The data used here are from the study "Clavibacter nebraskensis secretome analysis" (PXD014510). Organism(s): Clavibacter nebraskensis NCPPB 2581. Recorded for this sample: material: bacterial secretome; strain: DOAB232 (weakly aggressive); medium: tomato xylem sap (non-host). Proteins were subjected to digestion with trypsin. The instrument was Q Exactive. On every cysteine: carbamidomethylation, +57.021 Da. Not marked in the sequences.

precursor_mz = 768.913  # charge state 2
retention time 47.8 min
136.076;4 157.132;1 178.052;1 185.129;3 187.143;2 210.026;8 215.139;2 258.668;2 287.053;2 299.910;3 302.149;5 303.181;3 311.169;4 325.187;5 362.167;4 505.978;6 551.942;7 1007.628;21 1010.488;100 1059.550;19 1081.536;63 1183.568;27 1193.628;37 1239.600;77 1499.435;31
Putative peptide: IALGTAGTYQVTWR
Confidence in the match: good, 90%
Modified residues: none
Elemental formula: C70H109N19O20
Protein match: Copper resistance protein (CMN_02162, A0AAI8ZIT0)
Taxon: Clavibacter nebraskensis
Neutral mass: 1535.811 Da
Order not shown by the fragments: I1-A2, G4-T5, G7-R14
What each peak is:
imm. Y: 136.076
a2: 157.132
b2: 185.129
y8: 1010.488
y9: 1081.536
y11: 1239.600